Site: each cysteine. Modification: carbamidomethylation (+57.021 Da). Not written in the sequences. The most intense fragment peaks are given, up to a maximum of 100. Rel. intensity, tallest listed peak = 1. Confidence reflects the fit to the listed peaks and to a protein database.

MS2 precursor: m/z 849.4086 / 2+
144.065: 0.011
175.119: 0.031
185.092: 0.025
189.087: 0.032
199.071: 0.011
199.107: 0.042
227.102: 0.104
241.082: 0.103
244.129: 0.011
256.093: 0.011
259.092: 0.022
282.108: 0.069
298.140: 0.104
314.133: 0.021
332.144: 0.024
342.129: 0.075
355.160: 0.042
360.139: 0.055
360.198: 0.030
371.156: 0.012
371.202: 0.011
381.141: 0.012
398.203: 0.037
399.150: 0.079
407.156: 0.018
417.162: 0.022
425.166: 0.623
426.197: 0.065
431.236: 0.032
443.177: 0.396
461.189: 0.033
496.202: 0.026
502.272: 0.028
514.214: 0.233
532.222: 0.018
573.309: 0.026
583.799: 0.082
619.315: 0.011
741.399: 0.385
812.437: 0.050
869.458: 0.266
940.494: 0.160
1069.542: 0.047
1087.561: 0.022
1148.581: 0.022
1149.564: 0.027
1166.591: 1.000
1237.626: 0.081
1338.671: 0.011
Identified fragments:
175.119	y1
360.198	y4
431.236	y5
502.272	y6
573.309	y7
741.399	y9
371.202	y9++
812.437	y10
869.458	y11
940.494	y12
1069.542	y13
1166.591	y14
583.799	y14++
1237.626	y15
619.315	y15++
1338.671	y16
144.065	b1
259.092	b2
360.139	b3
461.189	b4
532.222	b5
1148.581	y14-H2O
1149.564	y14-NH3
241.082	b2-H2O
342.129	b3-H2O
443.177	b4-H2O
514.214	b5-H2O
332.144	a3
199.107	internal PE-CO
227.102	internal PE
298.140	internal APE
355.160	internal PEAG
426.197	internal PEAGA
Candidate sequences:
- [Acetyl]-TDTTAPEAGAPAAAAGGAR [0.99]
Theoretical neutral mass: 1696.8016 Da | Mass error: +0.6 ppm | Explained intensity: 78% | Bonds covered: 15 of 18 | Protein's organism: Caulobacter vibrioides | Neutral mass: 1696.803 Da

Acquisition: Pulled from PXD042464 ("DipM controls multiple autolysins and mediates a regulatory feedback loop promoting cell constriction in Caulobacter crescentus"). The sample was taken from Caulobacter vibrioides. Experimental condition: strain: NA1000 derivative; material: cells; extract: anti-FLAG co-immunoprecipitation after formaldehyde crosslinking. The peptides come from proteins digested with trypsin. The spectra come from Q Exactive Plus, and fragmentation was by HCD.